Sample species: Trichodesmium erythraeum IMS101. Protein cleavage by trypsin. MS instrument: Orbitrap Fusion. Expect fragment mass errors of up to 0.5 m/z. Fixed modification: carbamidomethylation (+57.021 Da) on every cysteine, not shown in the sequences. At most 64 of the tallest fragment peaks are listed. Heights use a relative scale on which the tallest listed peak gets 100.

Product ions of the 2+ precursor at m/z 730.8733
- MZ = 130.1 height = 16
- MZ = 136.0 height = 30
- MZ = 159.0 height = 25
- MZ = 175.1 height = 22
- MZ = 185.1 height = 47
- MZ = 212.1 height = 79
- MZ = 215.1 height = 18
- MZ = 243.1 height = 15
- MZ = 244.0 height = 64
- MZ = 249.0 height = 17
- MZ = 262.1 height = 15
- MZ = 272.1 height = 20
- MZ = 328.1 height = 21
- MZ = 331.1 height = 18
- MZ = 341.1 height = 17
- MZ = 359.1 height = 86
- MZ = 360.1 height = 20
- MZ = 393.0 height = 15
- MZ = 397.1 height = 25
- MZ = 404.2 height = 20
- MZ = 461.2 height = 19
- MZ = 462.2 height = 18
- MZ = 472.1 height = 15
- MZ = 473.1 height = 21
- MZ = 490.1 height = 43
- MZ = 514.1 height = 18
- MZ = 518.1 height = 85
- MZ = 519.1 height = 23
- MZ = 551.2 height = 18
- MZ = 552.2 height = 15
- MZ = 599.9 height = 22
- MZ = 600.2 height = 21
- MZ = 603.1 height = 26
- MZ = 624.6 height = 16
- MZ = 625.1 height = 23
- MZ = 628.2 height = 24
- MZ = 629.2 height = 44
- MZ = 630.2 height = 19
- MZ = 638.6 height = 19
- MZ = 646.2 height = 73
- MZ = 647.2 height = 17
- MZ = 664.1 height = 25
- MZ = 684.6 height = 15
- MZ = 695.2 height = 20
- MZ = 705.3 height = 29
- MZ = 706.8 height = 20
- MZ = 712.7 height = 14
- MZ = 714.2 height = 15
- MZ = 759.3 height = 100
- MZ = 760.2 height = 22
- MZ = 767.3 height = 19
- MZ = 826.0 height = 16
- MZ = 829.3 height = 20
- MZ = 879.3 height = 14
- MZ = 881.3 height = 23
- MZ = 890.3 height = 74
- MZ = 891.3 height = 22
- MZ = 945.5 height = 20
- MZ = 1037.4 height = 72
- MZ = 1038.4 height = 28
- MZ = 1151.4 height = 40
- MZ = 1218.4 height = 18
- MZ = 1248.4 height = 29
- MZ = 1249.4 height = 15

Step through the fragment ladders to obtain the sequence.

Neutral mass 1459.732 Da (precursor m/z 730.8733, 2+).

Series: y; read from: C-terminus; start: water plus a proton (19.018):
y2 244.0: +225.0 = a gap, perhaps K/Q + P
y3 404.2: +160.2 = C(+57.02)
y4 461.2: +57.0 = G
y5 518.1: +56.9 = G
y6 646.2: +128.1 = K/Q
y7 759.3: +113.1 = L/I
y8 890.3: +131.0 = M
y9 1037.4: +147.1 = F
y10 1151.4: +114.0 = N
y11 1248.4: +97.0 = P
From the end of the y ladder to the whole peptide (MH+): 212.3 = a gap, perhaps D + P, or L/I + V

These steps get as far as [212.3 Da]PNFML(K/Q)GGC[225.0 Da], leaving the gaps open. L stands for leucine or isoleucine, which have the same mass.

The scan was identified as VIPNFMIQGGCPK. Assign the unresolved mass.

VI accounts for the 212.3 gap (calc. 212.152).
PK accounts for the 225.0 gap (calc. 225.148).
Its calculated mass is 1459.732 Da, and the precursor gives 1459.732.

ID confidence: secure, 99%
Labelled peaks:
244.0  y2 +PK
404.2  y3 +C
461.2  y4 +G
518.1  y5 +G
646.2  y6 +Q
759.3  y7 +I
890.3  y8 +M
1037.4  y9 +F
1151.4  y10 +N
1248.4  y11 +P
628.2  y6-H2O
629.2  y6-NH3
185.1  a2
519.1  y5 M+1
630.2  y6-NH3 M+1
647.2  y6 M+1
760.2  y7 M+1
891.3  y8 M+1
1038.4  y9 M+1
1249.4  y11 M+1